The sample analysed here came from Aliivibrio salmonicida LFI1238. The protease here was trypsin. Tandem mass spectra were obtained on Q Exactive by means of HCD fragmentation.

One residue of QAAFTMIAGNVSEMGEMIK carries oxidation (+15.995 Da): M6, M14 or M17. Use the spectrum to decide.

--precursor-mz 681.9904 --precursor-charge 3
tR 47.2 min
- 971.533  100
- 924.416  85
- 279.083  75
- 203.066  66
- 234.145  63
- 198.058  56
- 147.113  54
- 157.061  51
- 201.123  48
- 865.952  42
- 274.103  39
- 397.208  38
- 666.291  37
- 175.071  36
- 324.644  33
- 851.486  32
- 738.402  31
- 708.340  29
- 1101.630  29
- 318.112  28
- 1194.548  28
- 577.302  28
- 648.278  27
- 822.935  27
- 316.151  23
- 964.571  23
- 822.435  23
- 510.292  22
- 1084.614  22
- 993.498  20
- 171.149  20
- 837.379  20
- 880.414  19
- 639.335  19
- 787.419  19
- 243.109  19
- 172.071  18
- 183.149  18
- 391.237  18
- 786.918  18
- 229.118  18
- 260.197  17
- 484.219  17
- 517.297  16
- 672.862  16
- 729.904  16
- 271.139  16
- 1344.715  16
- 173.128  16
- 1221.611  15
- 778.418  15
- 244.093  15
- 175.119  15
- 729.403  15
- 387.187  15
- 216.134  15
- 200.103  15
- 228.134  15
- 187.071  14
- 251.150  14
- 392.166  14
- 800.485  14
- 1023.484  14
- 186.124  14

Ion evidence (b_6 at 666.291, y_6 at 708.340 and y_8 at 924.416) fits M6, not M14. The site that agrees with b_6 at 666.291, y_6 at 708.340 and y_8 at 924.416 is M6 and not M17. The residue carrying it is M6: QAAFTM(+15.99)IAGNVSEMGEMIK.

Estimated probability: 99%
Explained peaks: 147.113 y_1, 260.197 y_2, 391.237 y_3, 577.302 y_5, 708.340 y_6, 837.379 y_7, 924.416 y_8, 1023.484 y_9, 1194.548 y_11, 200.103 b_2, 271.139 b_3, 666.291 b_6, 648.278 b_6-H2O, 243.109 internal AGN, 318.112 internal EMG
Probable co-eluting peptide: SDLSADINEHLIVELYSK [z=3] - 203.066 b_2, 234.145 y_2, 316.151 b_3, 397.208 y_3, 510.292 y_4, 639.335 y_5, 738.402 y_6, 851.486 y_7, 964.571 y_8, 1101.630 y_9, 1344.715 y_11